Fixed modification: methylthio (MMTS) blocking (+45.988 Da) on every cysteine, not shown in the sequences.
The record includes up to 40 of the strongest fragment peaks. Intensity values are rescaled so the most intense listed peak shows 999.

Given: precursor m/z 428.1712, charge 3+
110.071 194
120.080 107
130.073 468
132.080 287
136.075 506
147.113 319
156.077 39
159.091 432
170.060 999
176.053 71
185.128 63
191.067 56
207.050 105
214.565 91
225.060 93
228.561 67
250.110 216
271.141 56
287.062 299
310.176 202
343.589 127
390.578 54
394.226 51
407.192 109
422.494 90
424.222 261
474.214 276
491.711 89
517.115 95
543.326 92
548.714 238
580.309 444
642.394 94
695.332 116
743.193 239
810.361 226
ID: WCHDN[Deamidated]GVNYK (confidence 98%)
PTMs: deamidation on N5; Chemical formula: C55H75N15O17S2; Calculated mass: 1281.4907 Da; Matched intensity: 58%; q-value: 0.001; From protein: Fibronectin (FN1, P02751); Position in protein: 2341-2350; Measured neutral mass: 1281.492 Da
Peaks accounted for:
y_1 +K: 147.113
y_2 +Y: 310.176
y_3 +N: 424.222
y_5 +GV: 580.309
y_6 +N[Deamidated]: 695.332
y_7 +D: 810.361
y_8 2+ +H: 474.214
y_9 2+ +C: 548.714
y_3-NH3: 407.192
b_5-NH3 2+: 343.589
b_6-NH3: 743.193
precursor-NH3 3+: 422.494
int GVN: 271.141
int CH: 287.062
int CHDN[Deamidated]: 517.115
immonium H: 110.071
immonium Y: 136.075
immonium W: 159.091

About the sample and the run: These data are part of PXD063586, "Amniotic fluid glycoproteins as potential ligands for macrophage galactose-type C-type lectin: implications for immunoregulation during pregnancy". Sample source (organism): Homo sapiens. Experimental condition: material: amniotic fluid. Digestion: trypsin. MS instrument: Orbitrap Exploris 480.